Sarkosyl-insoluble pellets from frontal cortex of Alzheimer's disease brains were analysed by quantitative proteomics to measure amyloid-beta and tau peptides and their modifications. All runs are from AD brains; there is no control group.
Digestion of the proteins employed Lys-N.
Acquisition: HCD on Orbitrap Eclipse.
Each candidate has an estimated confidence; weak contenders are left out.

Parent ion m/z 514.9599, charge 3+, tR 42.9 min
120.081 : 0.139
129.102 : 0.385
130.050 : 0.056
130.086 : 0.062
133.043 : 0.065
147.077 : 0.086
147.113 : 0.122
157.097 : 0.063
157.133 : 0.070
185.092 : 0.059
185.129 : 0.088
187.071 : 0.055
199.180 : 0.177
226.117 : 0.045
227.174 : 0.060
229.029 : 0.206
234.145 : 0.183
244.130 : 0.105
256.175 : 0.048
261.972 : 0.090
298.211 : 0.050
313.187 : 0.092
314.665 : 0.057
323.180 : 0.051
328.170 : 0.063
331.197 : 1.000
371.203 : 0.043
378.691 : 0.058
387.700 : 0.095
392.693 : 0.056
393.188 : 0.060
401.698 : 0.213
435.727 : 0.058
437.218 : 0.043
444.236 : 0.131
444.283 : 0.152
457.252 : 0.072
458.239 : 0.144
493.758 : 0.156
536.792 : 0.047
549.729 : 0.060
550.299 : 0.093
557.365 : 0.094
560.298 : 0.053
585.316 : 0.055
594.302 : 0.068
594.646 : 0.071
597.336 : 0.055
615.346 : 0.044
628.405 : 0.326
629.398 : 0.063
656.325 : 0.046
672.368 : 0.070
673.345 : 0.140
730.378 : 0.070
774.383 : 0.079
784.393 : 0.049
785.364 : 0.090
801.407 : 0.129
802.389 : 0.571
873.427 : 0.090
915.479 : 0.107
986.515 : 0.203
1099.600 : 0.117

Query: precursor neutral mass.
Evaluating 3 × (m/z − 1.00728) gives 1541.858 Da.

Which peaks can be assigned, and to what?
147.113 is y1+; 234.145 is y2+; 331.197 is y3+; 444.283 is y4+; 557.365 is y5+; 628.405 is y6+; 673.345 is b5+; 802.389 is b6+; 401.698 is b6++; 915.479 is b7+; 458.239 is b7++; 986.515 is b8+; 493.758 is b8++; 1099.600 is b9+; 550.299 is b9++; 129.102 is y1-H2O+; 130.086 is y1-NH3+; 313.187 is y3-H2O+; 157.097 is y3-H2O++; 656.325 is b5-NH3+; 328.170 is b5-H2O++; 785.364 is b6-NH3+; 392.693 is b6-H2O++; 393.188 is b6-NH3++; 157.133 is int(IA-CO); 185.092 is int(PS); 185.129 is int(IA); 199.180 is int(II-CO); 227.174 is int(II); 256.175 is int(RV); 298.211 is int(IAI); 133.043 is immonium C(cam)

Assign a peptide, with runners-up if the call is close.
KRVC[Carbamidomethyl]EEIAIIPSK (99%)

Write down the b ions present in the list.
b5, b6, b7, b8 and b9.

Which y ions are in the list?
y1, y2, y3, y4, y5 and y6.